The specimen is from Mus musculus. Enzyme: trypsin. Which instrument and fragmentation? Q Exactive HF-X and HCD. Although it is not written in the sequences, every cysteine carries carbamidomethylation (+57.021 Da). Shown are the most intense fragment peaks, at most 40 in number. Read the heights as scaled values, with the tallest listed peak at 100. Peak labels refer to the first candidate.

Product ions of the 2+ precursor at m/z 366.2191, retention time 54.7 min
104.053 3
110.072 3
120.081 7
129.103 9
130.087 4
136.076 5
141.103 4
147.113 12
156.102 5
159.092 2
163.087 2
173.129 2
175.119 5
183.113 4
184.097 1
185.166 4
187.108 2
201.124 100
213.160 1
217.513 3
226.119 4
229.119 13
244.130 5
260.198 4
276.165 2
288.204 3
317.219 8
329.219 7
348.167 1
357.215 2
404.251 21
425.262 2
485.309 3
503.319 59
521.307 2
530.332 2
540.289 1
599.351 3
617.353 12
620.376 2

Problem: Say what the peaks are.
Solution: 129.10 y1-H2O, 130.09 y1-NH3, 147.11 y1, 185.17 IV-CO internal, 187.11 VS internal, 201.12 a2, 213.16 IV internal, 226.12 VSG-H2O internal, 229.12 b2, 244.13 VSG internal, 260.20 y2, 317.22 y3, 357.22 p-H2O²⁺, 404.25 y4, 485.31 y5-H2O, 503.32 y5

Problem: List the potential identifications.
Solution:
#1 DIVSGLK - high